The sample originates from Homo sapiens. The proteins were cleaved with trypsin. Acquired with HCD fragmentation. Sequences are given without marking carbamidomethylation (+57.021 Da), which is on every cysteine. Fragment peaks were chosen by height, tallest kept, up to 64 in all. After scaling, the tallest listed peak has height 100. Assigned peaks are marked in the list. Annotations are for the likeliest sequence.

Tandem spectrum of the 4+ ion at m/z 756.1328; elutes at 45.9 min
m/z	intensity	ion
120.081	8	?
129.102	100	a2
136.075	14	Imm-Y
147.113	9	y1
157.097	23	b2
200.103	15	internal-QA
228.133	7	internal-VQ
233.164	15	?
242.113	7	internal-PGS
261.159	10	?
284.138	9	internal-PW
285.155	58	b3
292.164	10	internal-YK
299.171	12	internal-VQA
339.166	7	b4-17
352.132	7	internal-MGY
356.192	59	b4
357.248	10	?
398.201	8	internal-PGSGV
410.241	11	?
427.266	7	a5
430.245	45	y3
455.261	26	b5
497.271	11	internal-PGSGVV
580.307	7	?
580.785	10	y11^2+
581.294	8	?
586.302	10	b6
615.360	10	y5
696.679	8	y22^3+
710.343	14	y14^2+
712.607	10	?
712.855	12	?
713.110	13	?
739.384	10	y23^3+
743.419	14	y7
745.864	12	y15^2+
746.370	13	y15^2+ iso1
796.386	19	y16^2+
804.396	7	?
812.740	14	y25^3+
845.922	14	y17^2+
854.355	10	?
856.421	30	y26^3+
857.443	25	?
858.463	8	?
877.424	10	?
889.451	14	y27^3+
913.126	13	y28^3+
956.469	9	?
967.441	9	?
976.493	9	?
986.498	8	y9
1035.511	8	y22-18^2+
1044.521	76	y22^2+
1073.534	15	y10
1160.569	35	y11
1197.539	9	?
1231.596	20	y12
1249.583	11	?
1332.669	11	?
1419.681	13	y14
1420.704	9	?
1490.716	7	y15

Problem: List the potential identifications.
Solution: GVQAVMGYKPGSGVVTASTASSENGAGKPWK - firm

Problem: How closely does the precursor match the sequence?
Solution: The mass error is -0.2 ppm, as the calculated m/z is 756.1329.

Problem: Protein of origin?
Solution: Large subunit GTPase 1 homolog (LSG1, Q9H089), residues 608 to 638.